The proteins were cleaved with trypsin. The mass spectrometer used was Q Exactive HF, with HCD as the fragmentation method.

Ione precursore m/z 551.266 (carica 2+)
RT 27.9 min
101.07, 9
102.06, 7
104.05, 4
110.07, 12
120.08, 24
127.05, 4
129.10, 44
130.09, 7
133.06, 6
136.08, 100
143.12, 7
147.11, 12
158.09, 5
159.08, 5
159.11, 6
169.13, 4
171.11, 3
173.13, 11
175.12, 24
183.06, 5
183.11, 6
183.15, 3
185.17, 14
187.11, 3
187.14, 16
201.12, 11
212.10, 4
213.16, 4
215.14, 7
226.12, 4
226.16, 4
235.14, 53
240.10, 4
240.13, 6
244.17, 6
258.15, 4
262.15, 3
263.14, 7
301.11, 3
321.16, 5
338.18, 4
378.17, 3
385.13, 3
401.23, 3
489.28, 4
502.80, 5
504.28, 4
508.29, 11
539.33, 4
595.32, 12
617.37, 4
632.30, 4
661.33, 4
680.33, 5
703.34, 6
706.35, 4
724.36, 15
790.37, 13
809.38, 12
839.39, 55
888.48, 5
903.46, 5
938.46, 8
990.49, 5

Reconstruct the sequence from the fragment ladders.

The neutral mass is 1100.517 Da for the 2+ precursor at m/z 551.266.

From a start of water plus a proton (19.018), the y ions read from the C-terminal end:
y1 175.12: +156.10 = R
y2 338.18: +163.06 = Y
y4 508.29: +170.11 = maybe A + V, or G + L/I; order not shown
y5 595.32: +87.03 = S
y6 724.36: +129.04 = E
y7 839.39: +115.03 = D
y8 938.46: +99.07 = V
Taking the last y ion from MH+ leaves 163.06 = Y

b series (read from the N-terminus; start 1.007, a proton):
b2 263.14: +262.13 = maybe V + Y; order not shown
b3 378.17: +115.03 = D

Sequence with mass gaps: YVDES(170.11 Da)YR.

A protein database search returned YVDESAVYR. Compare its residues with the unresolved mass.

170.11 Da is AV, whose residues add up to 170.106.
The peptide's calculated mass is 1100.514 Da.

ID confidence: firm, 99%
Identified fragments: {"immonium E": 102.06, "immonium Y": 136.08, "AV-CO internal": 143.12, "y1-NH3": 158.09, "SA internal": 159.08, "AV internal": 171.11, "y1": 175.12, "a2": 235.14, "SAV-H2O internal": 240.13, "SAV internal": 258.15, "b2": 263.14, "y2-NH3": 321.16, "y2": 338.18, "b3": 378.17, "y4": 508.29, "y5": 595.32, "y6-H2O": 706.35, "y6": 724.36, "y7": 839.39, "y8": 938.46}